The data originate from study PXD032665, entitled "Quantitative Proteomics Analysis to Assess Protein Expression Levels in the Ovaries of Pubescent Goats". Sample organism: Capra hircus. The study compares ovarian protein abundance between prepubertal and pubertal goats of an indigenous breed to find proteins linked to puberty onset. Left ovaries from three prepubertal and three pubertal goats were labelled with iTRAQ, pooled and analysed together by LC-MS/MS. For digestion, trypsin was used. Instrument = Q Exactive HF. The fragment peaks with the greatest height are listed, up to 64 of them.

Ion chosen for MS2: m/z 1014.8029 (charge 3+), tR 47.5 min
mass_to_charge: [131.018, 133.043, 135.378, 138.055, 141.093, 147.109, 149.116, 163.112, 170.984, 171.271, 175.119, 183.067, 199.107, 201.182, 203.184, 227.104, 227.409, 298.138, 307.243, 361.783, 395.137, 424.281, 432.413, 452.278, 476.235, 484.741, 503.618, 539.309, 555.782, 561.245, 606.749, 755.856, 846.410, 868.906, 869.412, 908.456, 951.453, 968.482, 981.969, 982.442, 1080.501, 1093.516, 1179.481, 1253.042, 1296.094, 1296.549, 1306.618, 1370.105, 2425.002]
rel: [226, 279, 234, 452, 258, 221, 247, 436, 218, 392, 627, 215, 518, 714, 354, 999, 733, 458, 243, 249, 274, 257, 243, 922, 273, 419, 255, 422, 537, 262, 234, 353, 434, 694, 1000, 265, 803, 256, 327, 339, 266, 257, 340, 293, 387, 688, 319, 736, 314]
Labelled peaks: 175.119: y1, 561.245: y4, 968.482: y8, 484.741: y8^2, 555.782: y10^2, 755.856: y14^2, 868.906: y16^2, 981.969: y18^2, 1296.094: y23^2, 452.278: b1, 539.309: b2, 846.410: b4, 1080.501: b6, 1306.618: b8, 1370.105: b22^2, 951.453: y8-NH3, 476.235: y8-NH3^2, 1093.516: y10-NH3, 424.281: a1, 199.107: int(PE-CO), 227.104: int(PE), 298.138: int(PEA), 395.137: int(SFC[Carbamidomethyl]), 133.043: immonium C(cam), 869.412: y16^2 M+1
Best candidate: [iTRAQ8plex]-FSFC[Carbamidomethyl]FSPEPEAEAEAAPGPRPC[Carbamidomethyl]ER, probability 0.90
Molecular formula: C126[13C]7H196N35[15N]O42S2
Theoretical neutral mass: 3041.3954 Da
Share of listed intensity explained: 60%
Bonds covered: 11 of 23
Observed mass: 3041.387 Da
Stretches of unproven order: F3-C4, F5-S6, P7-E8, P9-E10, A11-E14, P17-R20, P21-C22